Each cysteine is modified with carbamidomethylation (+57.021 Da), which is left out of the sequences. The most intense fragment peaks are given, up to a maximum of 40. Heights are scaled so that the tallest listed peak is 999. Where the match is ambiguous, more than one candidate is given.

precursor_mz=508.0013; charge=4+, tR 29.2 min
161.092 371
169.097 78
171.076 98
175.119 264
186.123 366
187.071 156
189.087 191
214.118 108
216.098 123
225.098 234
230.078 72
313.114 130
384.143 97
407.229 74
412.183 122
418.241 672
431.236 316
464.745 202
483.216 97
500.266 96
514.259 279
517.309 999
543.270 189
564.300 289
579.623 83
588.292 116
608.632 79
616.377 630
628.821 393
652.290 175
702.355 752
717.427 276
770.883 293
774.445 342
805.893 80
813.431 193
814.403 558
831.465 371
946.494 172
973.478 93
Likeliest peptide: STNVSHFEGTRPVADQQR (0.99)
Modified residues: none
Precursor error: -0.6 ppm
Explained intensity: 51%
Bond coverage: 9 of 17
From protein: Aminoglycoside phosphotransferase (Rmet_0972, Q1LPR8)
Protein's organism: Cupriavidus metallidurans
Stretches of unproven order: S1-T2, N3-V4, G9-R11, P12-D15
Labelled peaks: a2 (161.092) | b2-H2O (171.076) | y1 (175.119) | int(NV-CO) (186.123) | int(EG) (187.071) | b2 (189.087) | int(NV) (214.118) | int(TN) (216.098) | int(SH) (225.098) | y3 (431.236) | y13+++ (514.259) | y14+++ (543.270) | y10++ (564.300) | y11++ (628.821) | y12++ (702.355) | y13++ (770.883) | y14-NH3++ (805.893) | y7 (813.431) | y14++ (814.403)

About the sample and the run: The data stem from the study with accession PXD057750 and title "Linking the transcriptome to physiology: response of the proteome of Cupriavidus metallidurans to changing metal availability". Origin (species): Cupriavidus metallidurans CH34. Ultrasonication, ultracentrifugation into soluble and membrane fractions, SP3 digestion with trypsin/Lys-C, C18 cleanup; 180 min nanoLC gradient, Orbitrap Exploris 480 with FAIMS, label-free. The sample: medium: Tris-buffered mineral salt medium with sodium gluconate. The protease used was trypsin. For these measurements the instrument was Orbitrap Exploris 480 and fragmentation was done by HCD.